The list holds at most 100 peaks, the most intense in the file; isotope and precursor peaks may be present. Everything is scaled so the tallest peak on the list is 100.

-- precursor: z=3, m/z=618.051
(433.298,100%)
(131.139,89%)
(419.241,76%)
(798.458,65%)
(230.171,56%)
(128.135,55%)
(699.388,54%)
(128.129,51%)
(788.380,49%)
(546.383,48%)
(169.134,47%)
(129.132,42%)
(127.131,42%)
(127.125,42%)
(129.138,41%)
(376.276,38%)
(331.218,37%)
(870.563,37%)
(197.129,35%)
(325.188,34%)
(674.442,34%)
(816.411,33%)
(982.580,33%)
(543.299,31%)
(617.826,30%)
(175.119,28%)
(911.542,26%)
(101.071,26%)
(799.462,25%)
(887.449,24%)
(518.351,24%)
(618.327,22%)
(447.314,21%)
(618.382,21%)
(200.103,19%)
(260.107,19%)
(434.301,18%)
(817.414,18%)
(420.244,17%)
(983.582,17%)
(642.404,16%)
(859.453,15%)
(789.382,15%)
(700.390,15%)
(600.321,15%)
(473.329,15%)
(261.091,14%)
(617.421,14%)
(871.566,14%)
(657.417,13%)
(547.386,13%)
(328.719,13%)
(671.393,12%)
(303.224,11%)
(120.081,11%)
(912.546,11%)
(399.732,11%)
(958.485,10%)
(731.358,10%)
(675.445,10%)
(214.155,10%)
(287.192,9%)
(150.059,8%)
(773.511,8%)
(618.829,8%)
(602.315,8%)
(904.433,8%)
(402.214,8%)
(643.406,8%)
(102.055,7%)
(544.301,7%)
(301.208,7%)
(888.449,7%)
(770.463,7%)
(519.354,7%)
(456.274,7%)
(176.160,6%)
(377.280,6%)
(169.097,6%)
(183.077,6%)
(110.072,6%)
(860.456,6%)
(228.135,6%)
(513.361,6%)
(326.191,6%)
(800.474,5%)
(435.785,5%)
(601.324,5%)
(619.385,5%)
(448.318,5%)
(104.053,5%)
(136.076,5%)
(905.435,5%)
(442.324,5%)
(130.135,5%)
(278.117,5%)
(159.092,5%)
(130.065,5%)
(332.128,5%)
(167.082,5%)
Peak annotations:
376.276,y(1) +K[+229.1629]
433.298,y(2) +G
546.383,y(3) +L
674.442,y(4) +Q
773.511,y(5) +V
870.563,y(6) +P
435.785,y(6)²⁺
331.218,b(1) +[+229.1629]-T
543.299,b(3) +PN[+0.9840]
600.321,b(4) +G
699.388,b(5) +V
798.458,b(6) +V
911.542,b(7) +L
982.580,b(8) +A
657.417,y(4)-NH3
303.224,a(1)
671.393,a(5)
770.463,a(6)
325.188,internal PVQ
101.071,immonium Q
230.171,tag ion
127.125,reporter ion
127.131,reporter ion
128.129,reporter ion
128.135,reporter ion
129.132,reporter ion
129.138,reporter ion
130.135,reporter ion
131.139,reporter ion
326.191,internal PVQ 13C
377.280,y(1) 13C
434.301,y(2) 13C
544.301,b(3) 13C
547.386,y(3) 13C
601.324,b(4) 13C
675.445,y(4) 13C
700.390,b(5) 13C
799.462,b(6) 13C
871.566,y(6) 13C
912.546,b(7) 13C
983.582,b(8) 13C
Match: [+229.1629]-TPN[+0.9840]GVVLAPVQLGK[+229.1629] 0.98
Chemical formula: C79[13C]8H148N18[15N]2O23
Share of listed intensity explained: 59%
Cleavages seen: 12 of 13
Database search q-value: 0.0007
Species: Oreochromis niloticus
Measured neutral mass: 1851.131 Da
Stretches of unproven order: P2-N3

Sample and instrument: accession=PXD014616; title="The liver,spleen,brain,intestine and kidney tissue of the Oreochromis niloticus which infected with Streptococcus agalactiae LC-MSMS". Sample from Oreochromis niloticus niloticus. Tissue lysis in urea/SDS, reduction, alkylation, trypsin digestion, TMT labelling, pooling, high-pH reversed-phase fractionation, then nanoLC C18 with Q Exactive MS/MS (m/z 350-1300). Sample details: fraction: 5. Protein digestion was performed with trypsin. The peptide ions were fragmented by HCD; the mass spectrometer was Q Exactive.